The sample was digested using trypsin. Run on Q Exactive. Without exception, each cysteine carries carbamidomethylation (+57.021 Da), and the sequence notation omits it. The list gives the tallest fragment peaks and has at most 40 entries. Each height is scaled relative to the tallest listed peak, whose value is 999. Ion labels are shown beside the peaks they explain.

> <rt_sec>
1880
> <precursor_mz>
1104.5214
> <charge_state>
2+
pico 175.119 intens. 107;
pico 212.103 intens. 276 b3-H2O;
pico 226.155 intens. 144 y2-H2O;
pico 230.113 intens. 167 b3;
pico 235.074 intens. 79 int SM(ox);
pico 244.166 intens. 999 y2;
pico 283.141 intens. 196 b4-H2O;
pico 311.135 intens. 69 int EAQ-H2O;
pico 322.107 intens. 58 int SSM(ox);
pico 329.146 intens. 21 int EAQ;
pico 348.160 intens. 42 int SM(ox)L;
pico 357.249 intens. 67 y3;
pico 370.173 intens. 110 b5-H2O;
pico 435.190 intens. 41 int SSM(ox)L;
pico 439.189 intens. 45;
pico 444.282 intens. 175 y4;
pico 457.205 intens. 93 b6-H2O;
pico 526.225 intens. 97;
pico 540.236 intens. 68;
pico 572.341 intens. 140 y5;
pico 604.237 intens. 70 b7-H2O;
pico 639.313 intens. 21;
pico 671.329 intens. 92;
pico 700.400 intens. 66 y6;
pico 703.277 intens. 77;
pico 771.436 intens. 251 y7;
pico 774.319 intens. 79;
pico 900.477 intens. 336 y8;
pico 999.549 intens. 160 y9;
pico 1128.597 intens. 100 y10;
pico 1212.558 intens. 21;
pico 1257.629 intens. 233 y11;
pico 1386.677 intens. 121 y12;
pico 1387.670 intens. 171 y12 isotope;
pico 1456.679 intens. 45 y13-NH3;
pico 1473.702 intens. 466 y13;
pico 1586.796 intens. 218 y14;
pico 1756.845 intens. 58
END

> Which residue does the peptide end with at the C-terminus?
K, that is, lysine.

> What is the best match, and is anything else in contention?
GATASSM(ox)LSEEEVEAQQSIPK - 99%

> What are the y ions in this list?
y2, y3, y4, y5, y6, y7, y8, y9, y10, y11, y12, y13 and y14.

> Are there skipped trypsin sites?
No missed cleavages.